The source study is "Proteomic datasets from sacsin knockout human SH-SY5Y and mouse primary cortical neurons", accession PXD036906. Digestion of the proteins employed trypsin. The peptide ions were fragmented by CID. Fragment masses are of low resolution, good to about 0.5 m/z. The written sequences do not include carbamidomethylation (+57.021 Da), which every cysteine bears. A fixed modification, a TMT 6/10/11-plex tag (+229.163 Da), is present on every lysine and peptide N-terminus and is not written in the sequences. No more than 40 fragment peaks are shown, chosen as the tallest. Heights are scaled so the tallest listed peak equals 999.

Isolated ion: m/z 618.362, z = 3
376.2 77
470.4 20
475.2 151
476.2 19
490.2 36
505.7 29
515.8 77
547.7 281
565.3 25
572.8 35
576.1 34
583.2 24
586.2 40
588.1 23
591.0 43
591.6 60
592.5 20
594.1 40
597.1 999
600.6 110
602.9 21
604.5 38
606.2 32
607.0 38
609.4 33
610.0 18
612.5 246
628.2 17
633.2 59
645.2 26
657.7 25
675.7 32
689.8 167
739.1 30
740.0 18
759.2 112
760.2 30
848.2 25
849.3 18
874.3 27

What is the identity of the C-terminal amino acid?
Lysine, symbol K.

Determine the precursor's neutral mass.
1852.064 Da, i.e. (m/z − 1.00728) × 3.

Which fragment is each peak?
b7++ (547.7); prec-H2O+++ (612.5); b10++ (689.8); y2 (475.2); y5 (759.2); y1 (376.2); b6++ (490.2); y5 isotope (760.2); y6 (874.3); y2 isotope (476.2)

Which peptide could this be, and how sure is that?
- RFSM(ox)VIDNGIVK | 0.98

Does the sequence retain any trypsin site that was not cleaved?
1, located after R1.

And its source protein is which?
Peroxiredoxin-5, mitochondrial (Prdx5, P99029), residues 176 to 187.